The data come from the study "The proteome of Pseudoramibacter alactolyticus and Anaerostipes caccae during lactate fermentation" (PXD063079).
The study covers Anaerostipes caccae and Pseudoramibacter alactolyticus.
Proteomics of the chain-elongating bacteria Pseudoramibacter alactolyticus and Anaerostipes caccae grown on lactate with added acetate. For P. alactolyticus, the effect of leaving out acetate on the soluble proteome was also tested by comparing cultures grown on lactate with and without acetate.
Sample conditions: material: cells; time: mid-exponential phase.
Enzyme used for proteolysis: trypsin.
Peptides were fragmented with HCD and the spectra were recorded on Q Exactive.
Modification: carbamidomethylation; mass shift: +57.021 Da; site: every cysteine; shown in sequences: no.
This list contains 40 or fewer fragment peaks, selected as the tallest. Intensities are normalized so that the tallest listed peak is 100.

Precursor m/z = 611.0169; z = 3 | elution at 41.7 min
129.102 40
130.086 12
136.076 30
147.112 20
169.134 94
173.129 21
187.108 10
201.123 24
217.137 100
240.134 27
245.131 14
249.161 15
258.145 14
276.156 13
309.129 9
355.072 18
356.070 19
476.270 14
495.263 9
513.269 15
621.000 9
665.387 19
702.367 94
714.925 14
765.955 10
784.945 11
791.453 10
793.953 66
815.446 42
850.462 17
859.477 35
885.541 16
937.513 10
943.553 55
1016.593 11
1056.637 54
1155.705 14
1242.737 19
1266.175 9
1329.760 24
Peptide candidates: {"IMGTVSSVIKIPETVEK": "99%"}
Backbone bonds with an ion: 13 of 16; From protein: Lipoprotein (ANACAC_00816, B0MB89); Organism: Anaerostipes caccae
What each peak is:
129.102 40 y1-H2O
130.086 12 y1-NH3
136.076 30 ?
147.112 20 y1
169.134 94 ?
173.129 21 internal TV-CO
187.108 10 internal VS
201.123 24 internal TV
217.137 100 a2
240.134 27 ?
245.131 14 b2
249.161 15 ?
258.145 14 y2-H2O
276.156 13 y2
309.129 9 ?
355.072 18 ?
356.070 19 ?
476.270 14 y4
495.263 9 ?
513.269 15 ?
621.000 9 ?
665.387 19 y12^2
702.367 94 y6
714.925 14 y13^2
765.955 10 ?
784.945 11 y15-H2O^2
791.453 10 ?
793.953 66 y15^2
815.446 42 y7
850.462 17 y16-H2O^2
859.477 35 y16^2
885.541 16 ?
937.513 10 ?
943.553 55 y8
1016.593 11 b10
1056.637 54 y9
1155.705 14 y10
1242.737 19 y11
1266.175 9 ?
1329.760 24 y12